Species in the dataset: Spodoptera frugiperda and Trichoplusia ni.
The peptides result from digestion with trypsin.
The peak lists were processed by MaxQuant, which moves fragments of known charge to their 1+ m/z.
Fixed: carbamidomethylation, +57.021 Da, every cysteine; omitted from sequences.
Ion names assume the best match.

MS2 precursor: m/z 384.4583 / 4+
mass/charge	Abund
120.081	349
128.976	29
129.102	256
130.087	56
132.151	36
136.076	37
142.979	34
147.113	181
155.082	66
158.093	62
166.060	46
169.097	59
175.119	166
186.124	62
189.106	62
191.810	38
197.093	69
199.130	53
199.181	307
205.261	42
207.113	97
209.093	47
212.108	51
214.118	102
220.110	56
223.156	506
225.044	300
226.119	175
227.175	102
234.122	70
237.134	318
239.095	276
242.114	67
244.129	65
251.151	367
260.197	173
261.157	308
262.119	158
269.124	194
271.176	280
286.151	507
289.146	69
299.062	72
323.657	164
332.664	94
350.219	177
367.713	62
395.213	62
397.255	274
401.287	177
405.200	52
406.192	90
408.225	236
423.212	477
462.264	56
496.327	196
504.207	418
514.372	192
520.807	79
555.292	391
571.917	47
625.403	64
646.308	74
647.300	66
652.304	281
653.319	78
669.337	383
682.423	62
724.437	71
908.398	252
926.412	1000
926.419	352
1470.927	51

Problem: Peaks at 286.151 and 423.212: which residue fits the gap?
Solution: A gap of 137.061 fits histidine (H), residue mass 137.059.

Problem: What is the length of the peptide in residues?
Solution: It contains 13 residues.

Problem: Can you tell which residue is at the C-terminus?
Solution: Lysine, K.

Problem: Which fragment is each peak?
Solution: 147.113 [y(1) +K]; 260.197 [y(2) +I]; 397.255 [y(3) +H]; 199.130 [y(3)++]; 496.327 [y(4) +V]; 724.437 [y(6) +DI]; 286.151 [b(2) +ER]; 423.212 [b(3) +H]; 212.108 [b(3)++]; 289.146 [b(5)++ +PG]; 332.664 [b(6)++ +S]; 406.192 [b(7)++ +F]; 926.412 [b(8) +D]; 129.102 [y(1)-H2O]; 130.087 [y(1)-NH3]; 269.124 [b(2)-NH3]; 405.200 [b(3)-H2O]; 646.308 [b(6)-H2O]; 323.657 [b(6)-H2O++]; 908.398 [b(8)-H2O]; 395.213 [a(3)]; 242.114 [int PGS]; 350.219 [int IVH]; 504.207 [int PGSFD]; 120.081 [Imm-F]

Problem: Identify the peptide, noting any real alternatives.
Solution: ERHPGSFDIVHIK (99%)

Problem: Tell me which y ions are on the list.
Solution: y1, y2, y3, y4 and y6.

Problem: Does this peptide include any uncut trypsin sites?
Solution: 1, after R2.